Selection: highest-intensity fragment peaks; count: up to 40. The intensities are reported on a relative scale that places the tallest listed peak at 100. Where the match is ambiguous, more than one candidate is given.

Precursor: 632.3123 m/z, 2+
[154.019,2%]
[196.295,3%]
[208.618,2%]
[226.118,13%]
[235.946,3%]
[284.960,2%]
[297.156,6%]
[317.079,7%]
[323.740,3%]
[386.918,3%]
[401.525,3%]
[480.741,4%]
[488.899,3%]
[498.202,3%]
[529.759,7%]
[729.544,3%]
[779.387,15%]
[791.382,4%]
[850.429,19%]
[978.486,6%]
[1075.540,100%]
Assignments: y8 = 779.387; y9 = 850.429; y10 = 978.486; y11 = 1075.540; y10-H2O 2+ = 480.741; y11-NH3 2+ = 529.759; int. PQ = 226.118; int. PQA = 297.156
Best candidate: TSPQAAASQSTSK
Confidence: 90%
Other contenders: none
PTMs: none
Calculated mass: 1262.6103 Da
Backbone bonds with an ion: 4 of 12
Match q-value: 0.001
Protein match: Transmembrane protein 131 (Tmem131, O70472)
Protein's organism: Mus musculus
Measured neutral mass: 1262.610 Da
Stretches of unproven order: T1-S2, A6-K13

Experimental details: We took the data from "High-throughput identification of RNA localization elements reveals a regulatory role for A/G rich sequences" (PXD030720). The sample material stems from Mus musculus. Sample details: material: RNA pull-down eluate from differentiated neuronal cell lysate; extract: desthiobiotinylated RNA affinity purification. Digested with trypsin. MS used: Q Exactive HF. These are deconvoluted peaks, so an ion of higher charge, the precursor included, can appear at its 1+ m/z.